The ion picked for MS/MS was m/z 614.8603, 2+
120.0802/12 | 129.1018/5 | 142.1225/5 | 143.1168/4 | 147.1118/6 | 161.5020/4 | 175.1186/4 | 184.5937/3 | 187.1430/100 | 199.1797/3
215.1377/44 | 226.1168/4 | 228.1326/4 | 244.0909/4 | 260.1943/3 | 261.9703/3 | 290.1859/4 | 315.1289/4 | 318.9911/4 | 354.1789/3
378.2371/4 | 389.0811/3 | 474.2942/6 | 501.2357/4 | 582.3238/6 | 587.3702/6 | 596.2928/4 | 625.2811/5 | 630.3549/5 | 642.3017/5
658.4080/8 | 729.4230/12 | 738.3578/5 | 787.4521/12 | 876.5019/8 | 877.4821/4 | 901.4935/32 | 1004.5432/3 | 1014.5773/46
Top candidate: TIINEALDVLK
Probability: 99%
Close rivals: none
Mods: none; Formula: C55H97N13O18; Monoisotopic mass: 1227.7075 Da; Error: -1.1 ppm; Intensity explained: 70%; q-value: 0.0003; Protein's organism: Caenorhabditis elegans; Measured neutral mass: 1227.706 Da; Residues whose order the peaks leave open: T1-I2, D8-V9
Identified fragments:
187.1430,a2
1014.5773,y9
215.1377,b2
901.4935,y8
787.4521,y7
658.4080,y6
474.2942,y4
587.3702,y5
147.1118,y1
129.1018,y1-H2O
244.0909,internal NE
228.1326,internal IN
315.1289,internal NEA
260.1943,y2

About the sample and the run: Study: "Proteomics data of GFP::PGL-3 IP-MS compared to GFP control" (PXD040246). The sample analysed here came from Caenorhabditis elegans. Recorded for this sample: material: embryos; treatment: heat stress (26 °C); extract: GFP-Trap immunoprecipitation. Enzyme: trypsin. Instrument and fragmentation method: Orbitrap Exploris 480, HCD.